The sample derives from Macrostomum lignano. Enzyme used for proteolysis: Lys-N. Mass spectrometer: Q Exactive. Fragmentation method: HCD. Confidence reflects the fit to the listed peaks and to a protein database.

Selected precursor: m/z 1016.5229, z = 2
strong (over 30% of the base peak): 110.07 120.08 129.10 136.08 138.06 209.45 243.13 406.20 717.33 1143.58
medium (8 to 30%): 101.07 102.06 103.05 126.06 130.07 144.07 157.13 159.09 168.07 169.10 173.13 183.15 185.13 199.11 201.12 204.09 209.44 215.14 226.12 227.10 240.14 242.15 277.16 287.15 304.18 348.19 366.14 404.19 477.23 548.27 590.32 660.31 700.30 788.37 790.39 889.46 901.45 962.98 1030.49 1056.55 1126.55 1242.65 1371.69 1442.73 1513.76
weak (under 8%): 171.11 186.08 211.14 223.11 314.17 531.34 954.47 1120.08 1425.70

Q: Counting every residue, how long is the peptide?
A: 19 residues long.

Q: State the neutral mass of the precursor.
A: Neutral mass: 2031.031 Da; formula: (m/z − 1.00728) × 2.

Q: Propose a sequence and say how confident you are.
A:
1) LEYLAAEVLELAGNAARDN (confidence 99%)

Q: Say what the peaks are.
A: Imm-E 102.06, Imm-Y 136.08, a2 215.14, LAG internal 242.15, b2 243.13, ELA internal 314.17, YLA internal 348.19, y3 404.19, b3 406.20, EYLA internal 477.23, b5 590.32, y6 660.31, y7-17 700.30, y7 717.33, y8 788.37, b7 790.39, b8 889.46, y9 901.45, y10 1030.49, y11-17 1126.55, y11 1143.58, y12 1242.65, y13 1371.69, y14-17 1425.70, y14 1442.73, y15 1513.76

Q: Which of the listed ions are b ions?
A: b2, b3, b5, b7 and b8.

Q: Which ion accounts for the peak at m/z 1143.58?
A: That peak, m/z 1143.58, is y11: the last 11 residues (LELAGNAARDN), charge 1+.

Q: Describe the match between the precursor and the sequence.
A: Error +1.9 ppm vs. calculated m/z 1016.5209.